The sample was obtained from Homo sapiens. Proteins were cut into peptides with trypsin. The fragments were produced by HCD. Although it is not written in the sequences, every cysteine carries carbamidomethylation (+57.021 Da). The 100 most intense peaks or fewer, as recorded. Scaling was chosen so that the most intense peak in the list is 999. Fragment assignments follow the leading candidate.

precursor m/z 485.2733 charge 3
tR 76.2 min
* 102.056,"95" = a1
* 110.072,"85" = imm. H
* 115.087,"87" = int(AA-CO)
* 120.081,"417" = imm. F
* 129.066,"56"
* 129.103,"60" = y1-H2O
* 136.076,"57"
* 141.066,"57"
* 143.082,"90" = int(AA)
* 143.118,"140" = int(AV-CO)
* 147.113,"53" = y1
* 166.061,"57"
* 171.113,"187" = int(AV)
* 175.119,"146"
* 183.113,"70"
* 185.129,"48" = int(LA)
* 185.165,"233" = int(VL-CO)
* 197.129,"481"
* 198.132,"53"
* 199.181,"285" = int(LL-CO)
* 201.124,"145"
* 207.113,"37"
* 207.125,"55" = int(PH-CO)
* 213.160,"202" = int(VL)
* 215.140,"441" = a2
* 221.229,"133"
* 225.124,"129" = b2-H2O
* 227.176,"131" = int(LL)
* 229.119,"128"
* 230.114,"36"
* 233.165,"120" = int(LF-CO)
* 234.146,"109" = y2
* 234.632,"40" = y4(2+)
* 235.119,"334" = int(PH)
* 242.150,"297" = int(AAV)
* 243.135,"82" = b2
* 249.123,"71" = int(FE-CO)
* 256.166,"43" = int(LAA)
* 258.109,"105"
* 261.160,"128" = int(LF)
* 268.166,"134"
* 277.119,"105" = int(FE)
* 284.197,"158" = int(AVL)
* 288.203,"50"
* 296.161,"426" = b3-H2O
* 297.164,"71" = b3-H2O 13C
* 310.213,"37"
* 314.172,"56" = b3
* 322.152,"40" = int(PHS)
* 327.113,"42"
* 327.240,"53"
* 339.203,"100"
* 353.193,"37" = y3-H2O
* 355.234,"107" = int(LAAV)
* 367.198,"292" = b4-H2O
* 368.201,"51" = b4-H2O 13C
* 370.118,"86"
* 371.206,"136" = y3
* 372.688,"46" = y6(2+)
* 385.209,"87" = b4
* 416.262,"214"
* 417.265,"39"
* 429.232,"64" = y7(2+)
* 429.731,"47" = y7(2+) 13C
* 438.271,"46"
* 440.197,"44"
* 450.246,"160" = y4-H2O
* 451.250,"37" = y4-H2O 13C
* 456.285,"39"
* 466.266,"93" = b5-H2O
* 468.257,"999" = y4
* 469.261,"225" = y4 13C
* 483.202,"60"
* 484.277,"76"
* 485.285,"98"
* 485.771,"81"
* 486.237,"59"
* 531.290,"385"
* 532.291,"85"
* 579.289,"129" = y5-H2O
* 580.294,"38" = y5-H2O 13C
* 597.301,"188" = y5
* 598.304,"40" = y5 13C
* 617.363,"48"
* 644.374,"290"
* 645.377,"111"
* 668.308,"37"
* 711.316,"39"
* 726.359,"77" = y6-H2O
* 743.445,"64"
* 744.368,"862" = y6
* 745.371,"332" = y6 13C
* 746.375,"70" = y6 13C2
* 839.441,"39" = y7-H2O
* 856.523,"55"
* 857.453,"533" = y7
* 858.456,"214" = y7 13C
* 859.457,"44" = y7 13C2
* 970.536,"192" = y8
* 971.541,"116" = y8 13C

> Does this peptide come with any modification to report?
Nope.

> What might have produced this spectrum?
ELAAVLLFEPHSK
Probability correct: 0.99